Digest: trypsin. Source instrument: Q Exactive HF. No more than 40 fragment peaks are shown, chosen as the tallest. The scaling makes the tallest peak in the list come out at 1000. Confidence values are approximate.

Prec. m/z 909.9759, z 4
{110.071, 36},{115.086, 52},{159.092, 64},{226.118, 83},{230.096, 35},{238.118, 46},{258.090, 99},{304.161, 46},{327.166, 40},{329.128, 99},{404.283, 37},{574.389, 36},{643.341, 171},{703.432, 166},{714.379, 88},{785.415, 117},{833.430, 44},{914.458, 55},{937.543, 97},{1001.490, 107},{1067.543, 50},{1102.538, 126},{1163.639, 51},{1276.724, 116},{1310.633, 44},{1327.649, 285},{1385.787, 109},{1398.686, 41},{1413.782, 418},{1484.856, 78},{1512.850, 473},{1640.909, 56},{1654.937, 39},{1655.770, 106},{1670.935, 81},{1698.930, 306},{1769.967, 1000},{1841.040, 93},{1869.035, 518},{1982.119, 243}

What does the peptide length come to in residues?
30 residues.

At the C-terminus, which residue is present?
Arginine [R].

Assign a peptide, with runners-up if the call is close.
[+304.2071]-VAVEPHPELHVWAVLPC[+57.0215]APQTSEAAPLEER
ID confidence: 0.99

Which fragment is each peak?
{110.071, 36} [immonium H],{115.086, 52} [n/a],{159.092, 64} [immonium W],{226.118, 83} [internal PQ],{230.096, 35} [internal PC[+57.0215]-CO],{238.118, 46} [n/a],{258.090, 99} [internal PC[+57.0215]],{304.161, 46} [y2],{327.166, 40} [internal PQT],{329.128, 99} [internal PC[+57.0215]A],{404.283, 37} [b1],{574.389, 36} [b3],{643.341, 171} [y5],{703.432, 166} [b4],{714.379, 88} [y6],{785.415, 117} [y7],{833.430, 44} [n/a],{914.458, 55} [y8],{937.543, 97} [b6],{1001.490, 107} [y9],{1067.543, 50} [n/a],{1102.538, 126} [y10],{1163.639, 51} [b8],{1276.724, 116} [b9],{1310.633, 44} [y12-NH3],{1327.649, 285} [y12],{1385.787, 109} [a10],{1398.686, 41} [y13],{1413.782, 418} [b10],{1484.856, 78} [a11],{1512.850, 473} [b11],{1640.909, 56} [n/a],{1654.937, 39} [n/a],{1655.770, 106} [y15],{1670.935, 81} [a12],{1698.930, 306} [b12],{1769.967, 1000} [b13],{1841.040, 93} [a14],{1869.035, 518} [b14],{1982.119, 243} [b15]

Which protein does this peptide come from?
Iron-sulfur cluster assembly factor IBA57, mitochondrial (Iba57, D4ADG2), residues 150 to 179.

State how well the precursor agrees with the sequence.
m/z (calc) = 909.9755; error = +0.4 ppm.